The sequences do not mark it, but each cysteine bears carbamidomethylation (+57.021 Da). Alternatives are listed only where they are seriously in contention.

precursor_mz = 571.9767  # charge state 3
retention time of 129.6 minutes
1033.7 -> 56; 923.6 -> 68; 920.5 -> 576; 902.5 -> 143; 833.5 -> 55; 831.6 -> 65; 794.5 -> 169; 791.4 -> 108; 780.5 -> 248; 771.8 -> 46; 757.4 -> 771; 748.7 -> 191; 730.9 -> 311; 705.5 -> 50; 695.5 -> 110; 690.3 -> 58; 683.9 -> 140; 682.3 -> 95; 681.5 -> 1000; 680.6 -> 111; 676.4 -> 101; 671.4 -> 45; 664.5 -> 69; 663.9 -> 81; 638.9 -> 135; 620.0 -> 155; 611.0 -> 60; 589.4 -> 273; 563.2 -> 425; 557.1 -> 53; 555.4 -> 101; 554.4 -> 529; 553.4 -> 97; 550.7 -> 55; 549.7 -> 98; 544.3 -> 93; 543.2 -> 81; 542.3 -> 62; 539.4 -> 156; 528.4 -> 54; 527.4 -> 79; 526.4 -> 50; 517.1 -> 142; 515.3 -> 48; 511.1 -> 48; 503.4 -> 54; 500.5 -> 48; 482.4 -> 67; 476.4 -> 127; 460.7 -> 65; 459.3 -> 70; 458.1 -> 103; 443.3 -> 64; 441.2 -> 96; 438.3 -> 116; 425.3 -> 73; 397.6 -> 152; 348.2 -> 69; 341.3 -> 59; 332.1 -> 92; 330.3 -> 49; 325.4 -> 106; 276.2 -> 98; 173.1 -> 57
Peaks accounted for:
y3: 325.4
y4: 438.3
y6: 681.5
y6++: 341.3
y7: 794.5
y7++: 397.6
y8: 923.6
y10++: 563.2
y11++: 620.0
y12++: 683.9
y13++: 757.4
b3: 348.2
b4: 476.4
b5: 589.4
b6: 676.4
b7: 791.4
b8: 920.5
b8++: 460.7
b11++: 638.9
b12++: 695.5
b13++: 730.9
b14++: 780.5
y10-H2O++: 554.4
y11-H2O++: 611.0
b3-H2O: 330.3
b4-NH3: 459.3
b8-H2O: 902.5
a2: 173.1
y6 M+1: 682.3
Suggested sequence: SIFQISDEINELAVK[Label:13C(6)15N(2)], 0.99
Mods: a heavy SILAC label on K15
Precursor error: +0.4 ppm
Share of listed intensity explained: 70%
Species: Staphylococcus aureus

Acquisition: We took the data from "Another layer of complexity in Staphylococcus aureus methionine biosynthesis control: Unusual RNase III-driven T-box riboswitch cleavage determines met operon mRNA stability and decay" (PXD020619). Sampled organism(s): Staphylococcus aureus subsp. aureus str. Newman. The peptides come from proteins digested with trypsin. Note that fragmentation was by CID. Fragment m/z values are accurate only to about 0.5.